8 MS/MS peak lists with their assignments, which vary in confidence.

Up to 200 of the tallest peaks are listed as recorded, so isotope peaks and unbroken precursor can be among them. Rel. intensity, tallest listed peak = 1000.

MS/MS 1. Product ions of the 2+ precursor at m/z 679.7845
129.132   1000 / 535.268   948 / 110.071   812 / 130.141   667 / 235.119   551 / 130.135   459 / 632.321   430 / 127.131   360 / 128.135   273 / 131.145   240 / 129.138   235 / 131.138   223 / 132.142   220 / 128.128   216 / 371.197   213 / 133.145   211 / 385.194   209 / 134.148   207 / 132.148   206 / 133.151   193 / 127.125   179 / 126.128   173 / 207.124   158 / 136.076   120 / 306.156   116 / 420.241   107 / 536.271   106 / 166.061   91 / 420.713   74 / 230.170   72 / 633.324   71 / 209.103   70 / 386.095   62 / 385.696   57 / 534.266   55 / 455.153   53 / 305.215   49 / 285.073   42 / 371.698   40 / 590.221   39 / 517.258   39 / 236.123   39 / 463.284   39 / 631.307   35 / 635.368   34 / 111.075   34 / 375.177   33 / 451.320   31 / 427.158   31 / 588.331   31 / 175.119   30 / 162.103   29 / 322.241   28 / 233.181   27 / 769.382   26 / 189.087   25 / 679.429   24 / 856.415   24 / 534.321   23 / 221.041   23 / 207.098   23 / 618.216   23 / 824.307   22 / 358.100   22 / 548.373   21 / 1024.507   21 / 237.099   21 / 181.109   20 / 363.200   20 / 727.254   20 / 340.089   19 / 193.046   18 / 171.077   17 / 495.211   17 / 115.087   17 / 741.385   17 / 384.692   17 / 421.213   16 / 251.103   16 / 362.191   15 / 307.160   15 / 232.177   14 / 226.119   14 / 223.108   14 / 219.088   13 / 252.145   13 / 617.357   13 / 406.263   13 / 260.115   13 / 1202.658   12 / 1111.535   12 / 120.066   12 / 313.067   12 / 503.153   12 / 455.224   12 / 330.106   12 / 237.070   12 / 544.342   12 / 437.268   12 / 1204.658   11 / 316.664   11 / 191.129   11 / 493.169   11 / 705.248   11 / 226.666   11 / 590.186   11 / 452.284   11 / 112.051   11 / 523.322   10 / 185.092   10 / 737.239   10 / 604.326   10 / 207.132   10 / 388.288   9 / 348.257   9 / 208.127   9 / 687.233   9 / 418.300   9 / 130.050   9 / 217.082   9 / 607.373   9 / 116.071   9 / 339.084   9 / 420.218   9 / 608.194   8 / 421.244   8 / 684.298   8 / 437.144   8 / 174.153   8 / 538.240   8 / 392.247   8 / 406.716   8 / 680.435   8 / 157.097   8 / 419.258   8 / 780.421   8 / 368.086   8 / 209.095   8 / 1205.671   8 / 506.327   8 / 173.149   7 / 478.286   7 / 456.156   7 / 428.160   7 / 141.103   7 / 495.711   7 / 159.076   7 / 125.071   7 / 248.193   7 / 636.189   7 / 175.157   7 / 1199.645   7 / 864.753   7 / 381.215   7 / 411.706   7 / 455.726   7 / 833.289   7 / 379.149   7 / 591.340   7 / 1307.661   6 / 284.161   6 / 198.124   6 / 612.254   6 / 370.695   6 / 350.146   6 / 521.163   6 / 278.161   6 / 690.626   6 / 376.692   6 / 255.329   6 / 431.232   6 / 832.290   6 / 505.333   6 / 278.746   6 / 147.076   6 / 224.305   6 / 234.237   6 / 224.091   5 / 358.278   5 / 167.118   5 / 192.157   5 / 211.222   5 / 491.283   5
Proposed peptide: (tmtpro)-DDPHAC(mmts)YST
Conf.: 0.99
Modified residues: a TMTpro tag on the N-terminus and methylthio (MMTS) blocking on C6
Mass error: -4.3 ppm
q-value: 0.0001
Source protein: Albumin (ALB, P02769)
Assigned peaks: 129.132 (reporter); 535.268 (b2); 110.071 (H immonium); 130.141 (reporter); 235.119 (int PH); 130.135 (reporter); 632.321 (b3); 127.131 (reporter); 128.135 (reporter); 131.145 (reporter); 129.138 (reporter); 131.138 (reporter); 132.142 (reporter); 128.128 (reporter); 133.145 (reporter); 385.194 (b4++); 134.148 (reporter); 132.148 (reporter); 133.151 (reporter); 127.125 (reporter); 126.128 (reporter); 207.124 (int PH-CO); 136.076 (Y immonium); 306.156 (int PHA); 420.241 (b1); 536.271 (b2 M+1); 420.713 (b5++); 633.324 (b3 M+1); 209.103 (int HA); 385.696 (b4++ M+1); 455.153 (int PHAC(mmts)); 305.215 (cleaved tag); 285.073 (int C(mmts)Y-CO); 517.258 (b2-H2O); 236.123 (int PH M+1); 111.075 (H immonium M+1); 769.382 (b4); 189.087 (y2-H2O); 221.041 (int AC(mmts)); 207.098 (y2); 618.216 (int PHAC(mmts)Y); 824.307 (y7); 358.100 (int HAC(mmts)); 181.109 (int HA-CO); 727.254 (y6); 193.046 (int AC(mmts)-CO); 495.211 (b6++); 741.385 (a4); 421.213 (b5++ M+1); 251.103 (int YS); 307.160 (int PHA M+1); 223.108 (int YS-CO); 120.066 (y1); 313.067 (int C(mmts)Y); 705.248 (int PHAC(mmts)YS); 604.326 (a3); 208.127 (int PH-CO M+1); 421.244 (b1 M+1); 392.247 (a1); 456.156 (int PHAC(mmts) M+1); 495.711 (b6++ M+1); 411.706 (b5-H2O++); 350.146 (int DPH); 521.163 (int HAC(mmts)Y)

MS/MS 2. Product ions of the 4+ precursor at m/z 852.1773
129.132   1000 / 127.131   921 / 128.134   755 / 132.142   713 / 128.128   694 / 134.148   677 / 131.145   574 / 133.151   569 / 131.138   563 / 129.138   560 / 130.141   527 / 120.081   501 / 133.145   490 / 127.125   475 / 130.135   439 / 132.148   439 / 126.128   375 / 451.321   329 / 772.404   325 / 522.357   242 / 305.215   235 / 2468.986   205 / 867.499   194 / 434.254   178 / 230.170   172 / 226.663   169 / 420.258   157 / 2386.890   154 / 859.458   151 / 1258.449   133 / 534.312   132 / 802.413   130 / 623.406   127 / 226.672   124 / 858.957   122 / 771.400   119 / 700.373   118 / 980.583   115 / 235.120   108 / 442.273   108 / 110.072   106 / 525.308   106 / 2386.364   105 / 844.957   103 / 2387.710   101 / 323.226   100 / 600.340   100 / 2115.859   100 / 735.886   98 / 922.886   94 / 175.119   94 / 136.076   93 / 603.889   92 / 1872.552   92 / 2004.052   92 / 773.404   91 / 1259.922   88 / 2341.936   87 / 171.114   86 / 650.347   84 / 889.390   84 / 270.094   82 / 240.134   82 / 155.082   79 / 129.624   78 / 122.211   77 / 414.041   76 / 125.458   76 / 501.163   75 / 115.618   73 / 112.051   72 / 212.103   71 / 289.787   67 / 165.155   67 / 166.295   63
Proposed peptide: (tmtpro)-HTGPGILSM(ox)ANAGPNTNGSQFFIC(mmts)TAK(tmtpro) isolated at M+1
Conf.: 0.70
Alternatives: (tmtpro)-HTGPGILSM(ox)ANAGPNTN(deam)GSQFFIC(mmts)TAK(tmtpro) (prob. 0.15)
Either deamidation, or the instrument picked a heavier isotope.
Source protein: Peptidyl-prolyl cis-trans isomerase A (PPIA, P62937)
Assigned peaks (first sequence): 129.132 (reporter); 127.131 (reporter); 128.134 (reporter); 132.142 (reporter); 128.128 (reporter); 134.148 (reporter); 131.145 (reporter); 133.151 (reporter); 131.138 (reporter); 129.138 (reporter); 130.141 (reporter); 120.081 (F immonium); 133.145 (reporter); 127.125 (reporter); 130.135 (reporter); 132.148 (reporter); 126.128 (reporter); 451.321 (y1); 772.404 (y4); 522.357 (y2); 305.215 (cleaved tag); 867.499 (b6); 434.254 (b6++); 534.312 (b8++); 623.406 (y3); 700.373 (b11++); 980.583 (b7); 442.273 (b1); 110.072 (H immonium); 525.308 (b2-H2O); 600.340 (b3); 735.886 (b12++); 773.404 (y4 M+1); 212.103 (int GPG)

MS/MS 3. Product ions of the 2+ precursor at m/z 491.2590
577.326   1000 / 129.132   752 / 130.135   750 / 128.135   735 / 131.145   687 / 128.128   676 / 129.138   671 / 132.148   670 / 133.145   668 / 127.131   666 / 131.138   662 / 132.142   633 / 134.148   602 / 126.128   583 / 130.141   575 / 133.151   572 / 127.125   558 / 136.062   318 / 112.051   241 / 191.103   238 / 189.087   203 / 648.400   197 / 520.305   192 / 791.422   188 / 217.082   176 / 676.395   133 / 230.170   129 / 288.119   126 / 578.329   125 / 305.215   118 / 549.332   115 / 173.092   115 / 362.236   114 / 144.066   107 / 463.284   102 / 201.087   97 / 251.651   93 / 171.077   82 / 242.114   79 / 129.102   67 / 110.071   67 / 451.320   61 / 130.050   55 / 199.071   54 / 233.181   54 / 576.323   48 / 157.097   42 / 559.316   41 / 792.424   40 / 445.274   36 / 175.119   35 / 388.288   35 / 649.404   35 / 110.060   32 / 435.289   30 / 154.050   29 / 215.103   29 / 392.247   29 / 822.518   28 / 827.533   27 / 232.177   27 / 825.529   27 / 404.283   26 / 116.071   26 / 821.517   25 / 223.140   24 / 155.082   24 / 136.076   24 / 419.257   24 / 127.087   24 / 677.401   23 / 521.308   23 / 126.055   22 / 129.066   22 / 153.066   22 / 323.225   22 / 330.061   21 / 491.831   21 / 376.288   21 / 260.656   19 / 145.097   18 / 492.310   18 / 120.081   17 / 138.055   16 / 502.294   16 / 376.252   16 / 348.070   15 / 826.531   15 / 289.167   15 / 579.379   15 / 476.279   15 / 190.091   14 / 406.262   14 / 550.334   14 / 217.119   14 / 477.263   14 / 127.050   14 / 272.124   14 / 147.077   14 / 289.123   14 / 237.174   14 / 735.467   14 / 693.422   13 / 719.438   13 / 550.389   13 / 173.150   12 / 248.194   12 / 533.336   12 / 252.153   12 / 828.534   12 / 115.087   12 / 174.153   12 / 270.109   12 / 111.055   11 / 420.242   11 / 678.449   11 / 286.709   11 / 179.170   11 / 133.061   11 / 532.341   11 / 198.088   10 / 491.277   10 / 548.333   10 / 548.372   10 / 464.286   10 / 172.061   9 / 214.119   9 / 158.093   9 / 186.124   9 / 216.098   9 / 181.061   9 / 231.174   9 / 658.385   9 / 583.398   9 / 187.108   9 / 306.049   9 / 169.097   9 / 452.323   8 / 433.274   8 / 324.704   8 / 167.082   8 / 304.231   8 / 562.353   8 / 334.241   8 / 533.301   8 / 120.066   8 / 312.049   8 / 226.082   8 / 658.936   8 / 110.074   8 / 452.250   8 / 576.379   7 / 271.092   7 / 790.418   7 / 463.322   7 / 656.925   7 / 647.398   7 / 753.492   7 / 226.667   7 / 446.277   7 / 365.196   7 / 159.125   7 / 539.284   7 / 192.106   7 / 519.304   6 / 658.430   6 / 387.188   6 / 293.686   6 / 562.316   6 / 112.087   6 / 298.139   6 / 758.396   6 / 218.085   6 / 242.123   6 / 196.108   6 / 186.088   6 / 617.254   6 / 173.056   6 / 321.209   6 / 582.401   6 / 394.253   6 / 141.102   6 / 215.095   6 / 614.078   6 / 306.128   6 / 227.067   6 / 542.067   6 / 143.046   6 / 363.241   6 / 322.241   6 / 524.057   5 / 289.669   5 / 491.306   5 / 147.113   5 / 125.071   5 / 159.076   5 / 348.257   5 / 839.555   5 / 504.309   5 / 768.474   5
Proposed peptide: (tmtpro)-GTGGVDTA
Conf.: 0.98
Modified residues: a TMTpro tag on the N-terminus
Mass error: -6.6 ppm
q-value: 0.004
Assigned peaks: 577.326 (b4); 129.132 (reporter); 130.135 (reporter); 128.135 (reporter); 131.145 (reporter); 128.128 (reporter); 129.138 (reporter); 132.148 (reporter); 133.145 (reporter); 127.131 (reporter); 131.138 (reporter); 132.142 (reporter); 134.148 (reporter); 126.128 (reporter); 130.141 (reporter); 133.151 (reporter); 127.125 (reporter); 191.103 (y2); 189.087 (int DT-CO); 648.400 (a5); 520.305 (b3); 791.422 (b6); 217.082 (int DT); 676.395 (b5); 288.119 (y3-H2O); 578.329 (b4 M+1); 305.215 (cleaved tag); 549.332 (a4); 173.092 (y2-H2O); 362.236 (b1); 463.284 (b2); 129.102 (int GV-CO); 199.071 (int DT-H2O); 157.097 (int GV); 559.316 (b4-H2O); 792.424 (b6 M+1); 445.274 (b2-H2O); 649.404 (a5 M+1); 435.289 (a2); 215.103 (int VD); 677.401 (b5 M+1); 521.308 (b3 M+1); 502.294 (b3-H2O); 190.091 (int DT-CO M+1); 550.334 (a4 M+1); 272.124 (int GVD); 289.123 (y3-H2O M+1); 198.088 (int TGG-H2O); 464.286 (b2 M+1); 214.119 (int GGV); 216.098 (int TGG); 658.385 (b5-H2O); 187.108 (int VD-CO); 334.241 (a1); 446.277 (b2-H2O M+1); 192.106 (y2 M+1); 387.188 (y4-H2O); 218.085 (int DT M+1); 306.128 (y3); 363.241 (b1 M+1); 159.076 (int TG)

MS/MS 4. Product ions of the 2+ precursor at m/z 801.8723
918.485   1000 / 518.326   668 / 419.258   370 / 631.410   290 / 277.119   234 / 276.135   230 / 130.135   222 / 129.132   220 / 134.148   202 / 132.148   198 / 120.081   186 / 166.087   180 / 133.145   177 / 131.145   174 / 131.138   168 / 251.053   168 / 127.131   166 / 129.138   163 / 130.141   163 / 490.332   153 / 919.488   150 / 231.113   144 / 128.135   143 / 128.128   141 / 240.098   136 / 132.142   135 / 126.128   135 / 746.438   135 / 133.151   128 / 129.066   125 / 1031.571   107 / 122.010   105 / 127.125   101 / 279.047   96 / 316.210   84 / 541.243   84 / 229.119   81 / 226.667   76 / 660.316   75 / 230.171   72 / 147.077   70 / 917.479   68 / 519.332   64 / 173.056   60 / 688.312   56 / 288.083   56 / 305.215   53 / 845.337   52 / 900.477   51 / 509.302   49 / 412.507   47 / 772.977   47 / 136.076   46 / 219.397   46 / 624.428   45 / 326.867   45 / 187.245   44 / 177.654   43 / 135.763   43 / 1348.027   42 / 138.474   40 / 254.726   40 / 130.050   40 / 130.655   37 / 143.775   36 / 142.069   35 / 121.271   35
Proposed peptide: (tmtpro)-NVIDGDLC(mmts)EQF
Conf.: 0.99
Modified residues: a TMTpro tag on the N-terminus and methylthio (MMTS) blocking on C8
Mass error: -5.6 ppm
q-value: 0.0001
Source protein: Splicing factor 3B subunit 3 (SF3B3, Q15393)
Assigned peaks: 918.485 (b6); 518.326 (b2); 419.258 (b1); 631.410 (b3); 277.119 (y2-NH3); 276.135 (y2-H2O); 130.135 (reporter); 129.132 (reporter); 134.148 (reporter); 132.148 (reporter); 120.081 (F immonium); 166.087 (y1); 133.145 (reporter); 131.145 (reporter); 131.138 (reporter); 251.053 (int C(mmts)E-CO); 127.131 (reporter); 129.138 (reporter); 130.141 (reporter); 490.332 (a2); 919.488 (b6 M+1); 128.135 (reporter); 128.128 (reporter); 132.142 (reporter); 126.128 (reporter); 746.438 (b4); 133.151 (reporter); 1031.571 (b7); 127.125 (reporter); 279.047 (int C(mmts)E); 229.119 (int ID); 519.332 (b2 M+1); 173.056 (int DG); 288.083 (int DGD); 305.215 (cleaved tag); 900.477 (b6-H2O)

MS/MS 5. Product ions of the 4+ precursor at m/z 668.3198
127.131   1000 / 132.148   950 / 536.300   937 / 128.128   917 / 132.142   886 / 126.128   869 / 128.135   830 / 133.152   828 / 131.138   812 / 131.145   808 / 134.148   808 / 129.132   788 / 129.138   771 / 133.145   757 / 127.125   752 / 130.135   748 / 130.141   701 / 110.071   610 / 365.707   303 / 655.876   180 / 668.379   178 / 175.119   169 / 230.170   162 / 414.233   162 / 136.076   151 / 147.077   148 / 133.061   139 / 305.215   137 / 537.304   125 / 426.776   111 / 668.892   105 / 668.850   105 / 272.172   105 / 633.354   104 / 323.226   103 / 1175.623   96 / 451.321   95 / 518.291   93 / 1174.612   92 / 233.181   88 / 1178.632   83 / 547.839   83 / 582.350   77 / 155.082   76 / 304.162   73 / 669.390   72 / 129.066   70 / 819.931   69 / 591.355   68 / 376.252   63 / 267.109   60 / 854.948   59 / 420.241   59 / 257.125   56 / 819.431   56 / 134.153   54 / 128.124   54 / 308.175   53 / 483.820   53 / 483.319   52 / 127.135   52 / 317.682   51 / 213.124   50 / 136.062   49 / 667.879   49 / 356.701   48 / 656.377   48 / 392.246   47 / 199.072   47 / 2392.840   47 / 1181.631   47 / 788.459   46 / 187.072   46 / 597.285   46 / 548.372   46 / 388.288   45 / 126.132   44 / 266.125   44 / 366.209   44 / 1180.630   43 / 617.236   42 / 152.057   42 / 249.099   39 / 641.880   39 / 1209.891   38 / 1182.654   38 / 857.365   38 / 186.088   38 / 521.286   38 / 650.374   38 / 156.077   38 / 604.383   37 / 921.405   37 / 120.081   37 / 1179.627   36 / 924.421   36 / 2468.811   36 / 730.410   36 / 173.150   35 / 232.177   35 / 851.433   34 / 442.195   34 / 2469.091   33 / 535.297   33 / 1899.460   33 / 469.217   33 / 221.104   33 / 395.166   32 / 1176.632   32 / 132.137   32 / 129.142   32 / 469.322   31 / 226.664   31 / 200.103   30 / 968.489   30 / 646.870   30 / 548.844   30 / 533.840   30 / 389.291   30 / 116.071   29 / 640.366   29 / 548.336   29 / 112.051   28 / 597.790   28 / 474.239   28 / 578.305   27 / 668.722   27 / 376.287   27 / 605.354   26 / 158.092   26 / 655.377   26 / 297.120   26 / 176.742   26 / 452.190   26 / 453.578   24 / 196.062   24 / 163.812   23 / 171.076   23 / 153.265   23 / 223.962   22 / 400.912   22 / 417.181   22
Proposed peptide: (tmtpro)-DK(tmtpro)LESEM(ox)EDAYHEHQAN
Conf.: 0.80
Assigned peaks: 127.131 (reporter); 132.148 (reporter); 128.128 (reporter); 132.142 (reporter); 126.128 (reporter); 128.135 (reporter); 133.152 (reporter); 131.138 (reporter); 131.145 (reporter); 134.148 (reporter); 129.132 (reporter); 129.138 (reporter); 133.145 (reporter); 127.125 (reporter); 130.135 (reporter); 130.141 (reporter); 110.071 (H immonium); 655.876 (b6++); 136.076 (Y immonium); 305.215 (cleaved tag); 426.776 (b2++); 547.839 (b4++); 582.350 (b5-H2O++); 591.355 (b5++); 420.241 (b1); 134.153 (reporter); 128.124 (reporter); 483.820 (b3++ M+1); 483.319 (b3++); 127.135 (reporter); 656.377 (b6++ M+1); 392.246 (a1); 187.072 (y2-NH3); 126.132 (reporter); 186.088 (y2-H2O); 851.433 (b9++); 469.217 (y4); 395.166 (int EHQ); 132.137 (reporter); 129.142 (reporter); 968.489 (b11++); 646.870 (b6-H2O++); 548.336 (b4++ M+1); 452.190 (y4-NH3)

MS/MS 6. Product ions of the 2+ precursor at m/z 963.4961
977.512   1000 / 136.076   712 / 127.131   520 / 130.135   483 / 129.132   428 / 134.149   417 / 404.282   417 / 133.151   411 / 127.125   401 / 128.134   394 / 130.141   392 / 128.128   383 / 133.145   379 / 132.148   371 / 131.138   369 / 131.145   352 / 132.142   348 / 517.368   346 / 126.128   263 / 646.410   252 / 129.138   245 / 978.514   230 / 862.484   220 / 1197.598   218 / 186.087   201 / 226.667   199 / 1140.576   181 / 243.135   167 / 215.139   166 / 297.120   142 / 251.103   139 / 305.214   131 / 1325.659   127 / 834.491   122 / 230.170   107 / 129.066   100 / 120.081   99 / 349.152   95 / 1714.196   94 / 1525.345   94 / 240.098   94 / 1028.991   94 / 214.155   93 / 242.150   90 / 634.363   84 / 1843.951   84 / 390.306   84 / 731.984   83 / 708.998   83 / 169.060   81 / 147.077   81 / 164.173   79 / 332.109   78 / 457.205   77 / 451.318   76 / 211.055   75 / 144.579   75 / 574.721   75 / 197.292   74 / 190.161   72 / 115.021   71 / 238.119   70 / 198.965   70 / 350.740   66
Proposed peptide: (tmtpro)-VIESEDYGQQLEIV
Conf.: 0.99
Modified residues: a TMTpro tag on the N-terminus
Mass error: -9.2 ppm
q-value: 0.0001
Source protein: Ribosome maturation protein SBDS (SBDS, Q9Y3A5)
Assigned peaks: 977.512 (b6); 136.076 (Y immonium); 127.131 (reporter); 130.135 (reporter); 129.132 (reporter); 134.149 (reporter); 404.282 (b1); 133.151 (reporter); 127.125 (reporter); 128.134 (reporter); 130.141 (reporter); 128.128 (reporter); 133.145 (reporter); 132.148 (reporter); 131.138 (reporter); 131.145 (reporter); 132.142 (reporter); 517.368 (b2); 126.128 (reporter); 646.410 (b3); 129.138 (reporter); 978.514 (b6 M+1); 862.484 (b5); 1197.598 (b8); 186.087 (int GQ); 1140.576 (b7); 243.135 (int IE); 215.139 (int IE-CO); 305.214 (cleaved tag); 1325.659 (b9); 834.491 (a5); 349.152 (int YGQ); 214.155 (int QL-CO); 242.150 (int QL); 332.109 (int SED)

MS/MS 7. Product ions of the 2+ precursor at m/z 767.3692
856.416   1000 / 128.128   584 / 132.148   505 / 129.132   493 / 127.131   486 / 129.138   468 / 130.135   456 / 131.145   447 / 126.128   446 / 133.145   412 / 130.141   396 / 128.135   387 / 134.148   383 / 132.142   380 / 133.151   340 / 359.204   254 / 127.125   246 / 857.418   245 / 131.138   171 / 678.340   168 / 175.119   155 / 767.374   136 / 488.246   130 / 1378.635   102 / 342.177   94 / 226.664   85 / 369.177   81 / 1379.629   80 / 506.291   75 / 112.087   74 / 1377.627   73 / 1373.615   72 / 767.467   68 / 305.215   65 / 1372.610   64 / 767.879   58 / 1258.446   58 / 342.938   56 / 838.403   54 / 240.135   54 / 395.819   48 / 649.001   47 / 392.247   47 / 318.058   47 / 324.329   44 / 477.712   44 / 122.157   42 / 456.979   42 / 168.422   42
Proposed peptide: (tmtpro)-SGNDPAAEEPSR
Conf.: 0.85
Modified residues: a TMTpro tag on the N-terminus
Mass error: -10.0 ppm
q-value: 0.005
Source protein: Microtubule-associated protein 1B (MAP1B, P46821)
Assigned peaks: 856.416 (y8); 128.128 (reporter); 132.148 (reporter); 129.132 (reporter); 127.131 (reporter); 129.138 (reporter); 130.135 (reporter); 131.145 (reporter); 126.128 (reporter); 133.145 (reporter); 130.141 (reporter); 128.135 (reporter); 134.148 (reporter); 132.142 (reporter); 133.151 (reporter); 359.204 (y3); 127.125 (reporter); 857.418 (y8 M+1); 131.138 (reporter); 678.340 (b4); 175.119 (y1); 767.374 (precursor++); 488.246 (y4); 342.177 (y3-NH3); 369.177 (int PAAE); 112.087 (R-NH3 immonium); 305.215 (cleaved tag); 767.879 (precursor++ M+1); 838.403 (y8-H2O); 240.135 (int PAA); 392.247 (b1); 477.712 (y9-NH3++)

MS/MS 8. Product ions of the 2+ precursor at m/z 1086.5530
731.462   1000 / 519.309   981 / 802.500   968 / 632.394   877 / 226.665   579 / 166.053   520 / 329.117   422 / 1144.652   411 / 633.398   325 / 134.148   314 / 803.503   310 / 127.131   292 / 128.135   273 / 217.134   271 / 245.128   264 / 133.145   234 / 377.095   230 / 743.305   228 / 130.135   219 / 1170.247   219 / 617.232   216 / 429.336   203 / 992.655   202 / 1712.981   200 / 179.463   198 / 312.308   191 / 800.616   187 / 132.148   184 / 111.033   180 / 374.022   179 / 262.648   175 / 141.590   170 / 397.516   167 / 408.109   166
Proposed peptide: (tmtpro)-VDIVAINDPFIDLNYM(ox)
Conf.: 0.90
Modified residues: a TMTpro tag on the N-terminus and oxidation on M16
Mass error: -10.6 ppm
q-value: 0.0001
Source protein: Glyceraldehyde-3-phosphate dehydrogenase (GAPDH, P04406)
Assigned peaks: 731.462 (b4); 519.309 (b2); 802.500 (b5); 632.394 (b3); 166.053 (y1); 329.117 (y2); 1144.652 (b8); 633.398 (b3 M+1); 134.148 (reporter); 803.503 (b5 M+1); 127.131 (reporter); 128.135 (reporter); 217.134 (int PF-CO); 245.128 (int PF); 133.145 (reporter); 130.135 (reporter); 132.148 (reporter)

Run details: This one is from Homo sapiens. Sample conditions: strain: LNCaP; material: nuclear lysate. Proteins were cut into peptides with trypsin. The instrument was Orbitrap Exploris 480, and the fragmentation method was HCD.